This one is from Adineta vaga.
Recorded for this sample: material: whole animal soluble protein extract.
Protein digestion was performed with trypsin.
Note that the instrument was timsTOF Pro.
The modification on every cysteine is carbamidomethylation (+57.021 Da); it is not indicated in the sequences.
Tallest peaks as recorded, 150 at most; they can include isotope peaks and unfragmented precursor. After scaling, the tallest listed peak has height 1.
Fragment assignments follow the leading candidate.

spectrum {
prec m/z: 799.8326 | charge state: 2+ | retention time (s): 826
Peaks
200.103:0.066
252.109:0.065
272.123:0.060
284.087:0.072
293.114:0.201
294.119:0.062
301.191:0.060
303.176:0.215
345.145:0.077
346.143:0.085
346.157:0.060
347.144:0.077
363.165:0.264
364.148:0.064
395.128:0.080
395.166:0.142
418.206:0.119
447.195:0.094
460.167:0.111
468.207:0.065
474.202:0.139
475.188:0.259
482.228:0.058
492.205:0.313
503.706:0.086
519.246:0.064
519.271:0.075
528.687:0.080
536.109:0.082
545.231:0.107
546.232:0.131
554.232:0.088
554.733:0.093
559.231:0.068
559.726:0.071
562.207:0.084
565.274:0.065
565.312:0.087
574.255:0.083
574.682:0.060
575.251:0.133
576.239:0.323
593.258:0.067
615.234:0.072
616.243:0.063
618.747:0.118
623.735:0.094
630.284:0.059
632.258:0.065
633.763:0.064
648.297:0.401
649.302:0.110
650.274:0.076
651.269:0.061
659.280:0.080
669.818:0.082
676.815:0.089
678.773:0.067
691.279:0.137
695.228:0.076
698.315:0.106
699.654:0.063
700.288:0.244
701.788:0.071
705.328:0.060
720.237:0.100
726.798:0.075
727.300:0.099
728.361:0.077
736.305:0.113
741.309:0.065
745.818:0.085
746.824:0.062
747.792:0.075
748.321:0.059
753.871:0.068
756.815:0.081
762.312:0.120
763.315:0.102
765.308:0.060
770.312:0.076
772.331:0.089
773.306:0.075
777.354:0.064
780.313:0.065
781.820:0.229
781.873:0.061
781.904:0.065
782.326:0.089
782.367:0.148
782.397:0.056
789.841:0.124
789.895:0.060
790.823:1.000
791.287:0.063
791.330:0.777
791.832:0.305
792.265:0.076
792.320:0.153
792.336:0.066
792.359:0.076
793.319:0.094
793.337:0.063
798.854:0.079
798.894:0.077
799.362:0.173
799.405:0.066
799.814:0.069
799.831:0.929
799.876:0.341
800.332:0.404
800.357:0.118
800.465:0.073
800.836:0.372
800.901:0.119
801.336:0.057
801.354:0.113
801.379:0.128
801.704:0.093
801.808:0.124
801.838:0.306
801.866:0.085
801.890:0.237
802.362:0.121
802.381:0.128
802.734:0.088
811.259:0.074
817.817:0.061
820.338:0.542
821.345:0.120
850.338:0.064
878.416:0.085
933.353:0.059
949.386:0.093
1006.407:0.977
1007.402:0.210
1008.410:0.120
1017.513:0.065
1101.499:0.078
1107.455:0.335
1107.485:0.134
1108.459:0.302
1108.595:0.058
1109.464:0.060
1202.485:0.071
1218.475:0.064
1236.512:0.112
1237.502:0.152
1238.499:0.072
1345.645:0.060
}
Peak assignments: no assignments
Leading candidate: unknown